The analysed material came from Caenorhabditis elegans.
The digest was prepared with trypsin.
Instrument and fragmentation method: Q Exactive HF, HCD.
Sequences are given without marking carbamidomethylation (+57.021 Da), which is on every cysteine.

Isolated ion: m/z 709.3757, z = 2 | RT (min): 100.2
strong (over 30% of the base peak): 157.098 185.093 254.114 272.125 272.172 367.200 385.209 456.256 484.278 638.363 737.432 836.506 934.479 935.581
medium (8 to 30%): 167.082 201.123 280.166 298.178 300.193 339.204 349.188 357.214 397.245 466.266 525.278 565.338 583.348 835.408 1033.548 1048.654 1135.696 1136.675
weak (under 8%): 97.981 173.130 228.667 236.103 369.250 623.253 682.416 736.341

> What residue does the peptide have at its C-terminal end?
Arginine, symbol R.

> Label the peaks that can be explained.
y2 272.172, y4 456.256, y5 623.253, y6 736.341, y7 835.408, y8 934.479, y9 1033.548, b2 185.093, b3 272.125, b4 385.209, b5 484.278, b6 583.348, b7 682.416, y5-H3PO4 525.278, y6-H3PO4 638.363, y7-H3PO4 737.432, y8-H3PO4 836.506, y10-H3PO4 1048.654, y11-H3PO4 1135.696, b2-H2O 167.082, b3-H2O 254.114, b4-H2O 367.200, b5-H2O 466.266, b6-H2O 565.338, a2 157.098, a4 357.214, internal SL-CO 173.130, internal SL 201.123, internal PSL-H2O 280.166, internal PSL 298.178, internal SLV 300.193, internal PSLV 397.245

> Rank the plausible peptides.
{"SPSLVVVIS[Phospho]PSPR": 0.98}

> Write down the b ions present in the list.
b2, b3, b4, b5, b6 and b7.

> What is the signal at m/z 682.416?
m/z: 682.416 | Ion: b7 | Description: the first 7 residues (SPSLVVV), charge 1+

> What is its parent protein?
SPerm CHromatin enriched (spch-1, Q17626), residues 68 to 80.